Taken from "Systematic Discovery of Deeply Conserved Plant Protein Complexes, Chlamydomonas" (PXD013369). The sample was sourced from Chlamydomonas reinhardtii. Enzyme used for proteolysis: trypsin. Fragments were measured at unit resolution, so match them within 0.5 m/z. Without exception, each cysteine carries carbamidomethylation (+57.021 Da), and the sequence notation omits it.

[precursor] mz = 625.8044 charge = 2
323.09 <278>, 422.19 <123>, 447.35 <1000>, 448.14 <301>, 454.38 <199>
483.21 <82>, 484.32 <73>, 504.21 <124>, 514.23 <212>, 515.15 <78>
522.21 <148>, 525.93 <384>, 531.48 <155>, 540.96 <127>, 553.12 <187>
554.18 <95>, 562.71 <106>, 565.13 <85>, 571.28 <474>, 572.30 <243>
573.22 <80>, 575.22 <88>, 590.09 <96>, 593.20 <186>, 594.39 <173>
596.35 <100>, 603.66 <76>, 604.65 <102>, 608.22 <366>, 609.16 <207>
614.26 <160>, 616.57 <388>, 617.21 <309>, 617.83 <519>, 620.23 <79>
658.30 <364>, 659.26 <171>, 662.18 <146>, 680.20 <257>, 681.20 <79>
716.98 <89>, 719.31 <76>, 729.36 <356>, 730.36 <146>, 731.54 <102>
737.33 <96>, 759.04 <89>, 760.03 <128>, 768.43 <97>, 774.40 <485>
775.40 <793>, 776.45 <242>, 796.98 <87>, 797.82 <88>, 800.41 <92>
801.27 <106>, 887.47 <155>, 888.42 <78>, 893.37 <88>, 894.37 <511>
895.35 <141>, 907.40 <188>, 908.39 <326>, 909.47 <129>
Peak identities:
514.23 → y4
571.28 → y5 +G
658.30 → y6 +S
729.36 → y7 +A
800.41 → y8 +A
887.47 → y9 +S
525.93 → y10++ +Y
522.21 → b5
593.20 → b6 +A
680.20 → b7 +S
737.33 → b8 +G
504.21 → b5-H2O
575.22 → b6-H2O
662.18 → b7-H2O
719.31 → b8-H2O
616.57 → precursor-H2O++
515.15 → y4 isotope
659.26 → y6 isotope
681.20 → b7 isotope
730.36 → y7 isotope
888.42 → y9 isotope
Possible sequences:
  AEYSAASGPELR, probability 99%
Calculated mass: 1249.5939 Da; Intensity explained: 31%; Bonds covered: 7 of 11; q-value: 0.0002; Source protein: Conserved oligomeric Golgi complex subunit 5 (CHLRE_17g721900v5, A0A2K3CQD5); Position in protein: 498-509; Protein's organism: Chlamydomonas reinhardtii; Observed mass: 1249.594 Da